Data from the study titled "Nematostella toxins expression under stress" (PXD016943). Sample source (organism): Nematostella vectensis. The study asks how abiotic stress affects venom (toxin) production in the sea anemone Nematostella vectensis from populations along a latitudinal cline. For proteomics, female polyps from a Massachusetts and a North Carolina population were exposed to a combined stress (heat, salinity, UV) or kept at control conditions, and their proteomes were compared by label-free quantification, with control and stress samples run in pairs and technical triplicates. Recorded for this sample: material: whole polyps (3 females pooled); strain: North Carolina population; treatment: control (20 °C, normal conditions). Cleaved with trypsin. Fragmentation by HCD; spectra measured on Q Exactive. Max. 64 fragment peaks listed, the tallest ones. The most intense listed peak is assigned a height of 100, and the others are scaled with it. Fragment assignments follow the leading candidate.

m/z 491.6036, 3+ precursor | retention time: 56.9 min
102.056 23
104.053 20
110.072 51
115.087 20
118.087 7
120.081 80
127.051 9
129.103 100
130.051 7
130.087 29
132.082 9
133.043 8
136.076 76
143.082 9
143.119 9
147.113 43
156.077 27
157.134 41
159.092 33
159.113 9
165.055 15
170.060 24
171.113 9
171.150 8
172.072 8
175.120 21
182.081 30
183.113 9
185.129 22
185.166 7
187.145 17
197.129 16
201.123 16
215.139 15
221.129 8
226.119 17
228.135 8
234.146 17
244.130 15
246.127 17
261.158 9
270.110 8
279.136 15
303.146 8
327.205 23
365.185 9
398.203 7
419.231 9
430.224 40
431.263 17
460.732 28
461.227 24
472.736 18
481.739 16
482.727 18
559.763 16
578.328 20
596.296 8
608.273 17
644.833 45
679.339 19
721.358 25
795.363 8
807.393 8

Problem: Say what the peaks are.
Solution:
147.113	y(1)
234.146	y(2)
365.185	y(3)
608.273	y(5)
721.358	y(6)
644.833	y(12)++
430.224	y(12)+++
185.129	b(2)
129.103	y(1)-H2O
130.087	y(1)-NH3
157.134	a(2)
226.119	internal APG
270.110	internal PGD
398.203	internal PGDK
102.056	imm. E
104.053	imm. M

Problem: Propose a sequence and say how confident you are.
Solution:
  LAPGDKGIINEMSK | almost certain